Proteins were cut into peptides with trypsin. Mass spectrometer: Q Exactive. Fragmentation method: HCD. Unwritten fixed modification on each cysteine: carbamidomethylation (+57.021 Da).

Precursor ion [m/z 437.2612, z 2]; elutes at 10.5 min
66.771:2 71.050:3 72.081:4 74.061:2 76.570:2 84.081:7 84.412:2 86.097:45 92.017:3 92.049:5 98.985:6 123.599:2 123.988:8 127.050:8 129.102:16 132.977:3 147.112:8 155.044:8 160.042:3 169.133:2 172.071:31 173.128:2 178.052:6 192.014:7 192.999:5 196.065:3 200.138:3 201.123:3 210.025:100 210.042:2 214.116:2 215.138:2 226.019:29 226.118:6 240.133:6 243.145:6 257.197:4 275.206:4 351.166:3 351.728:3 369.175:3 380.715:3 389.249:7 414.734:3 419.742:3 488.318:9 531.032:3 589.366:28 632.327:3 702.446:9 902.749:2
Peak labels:
147.112	y1
275.206	y2
389.249	y3
488.318	y4
589.366	y5
702.446	y6
351.728	y6++
172.071	b2
129.102	y1-H2O
257.197	y2-H2O
155.044	b2-NH3
369.175	b4-NH3
72.081	immonium V
74.061	immonium T
84.081	immonium K-NH3
86.097	immonium L/I
Possible peptides: {"GNITVNKK": "99%"}
Explained intensity: 43% | Bonds covered: 6 of 7 | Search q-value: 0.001